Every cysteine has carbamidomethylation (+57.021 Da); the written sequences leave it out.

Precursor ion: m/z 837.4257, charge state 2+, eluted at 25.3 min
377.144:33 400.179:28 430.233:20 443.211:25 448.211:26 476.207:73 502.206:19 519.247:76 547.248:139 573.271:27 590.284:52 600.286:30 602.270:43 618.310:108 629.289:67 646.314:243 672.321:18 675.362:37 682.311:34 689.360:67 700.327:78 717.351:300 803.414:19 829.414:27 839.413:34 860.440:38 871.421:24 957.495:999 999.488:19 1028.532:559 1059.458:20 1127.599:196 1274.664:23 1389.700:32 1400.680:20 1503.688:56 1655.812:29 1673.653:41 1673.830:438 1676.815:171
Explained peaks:
- y6, 675.36
- y8 +GA, 803.41
- y9 +G, 860.44
- y10 +P, 957.50
- y11 +A, 1028.53
- y12 +V, 1127.60
- y13 +F, 1274.66
- y14 +D, 1389.70
- b4, 400.18
- b5 +F, 547.25
- b6 +V, 646.31
- b7 +A, 717.35
- b9 +PG, 871.42
- b11 +GA, 999.49
- b6-NH3, 629.29
- b7-NH3, 700.33
- a7, 689.36
- p, 1673.83
- NDF internal, 377.14
- VNDF internal, 476.21
What it could be:
1) AVNDFVAPGGAGETLQK | 99%
Calculated mass: 1672.8420 Da
Bond coverage: 8 of 16
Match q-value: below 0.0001
Protein's organism: Periconia digitata
Precursor neutral mass: 1672.837 Da
Stretches of unproven order: A1-N3, G10-A11, G12-K17

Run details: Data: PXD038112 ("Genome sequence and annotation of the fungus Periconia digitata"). Derived from Periconia digitata. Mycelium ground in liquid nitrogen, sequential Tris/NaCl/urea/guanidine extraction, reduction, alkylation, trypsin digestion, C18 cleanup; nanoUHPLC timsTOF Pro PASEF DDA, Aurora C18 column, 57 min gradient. Sample details: strain: Y3 (CNCM I-4278); material: mycelium. Digestion enzyme: trypsin. Acquired on timsTOF Pro.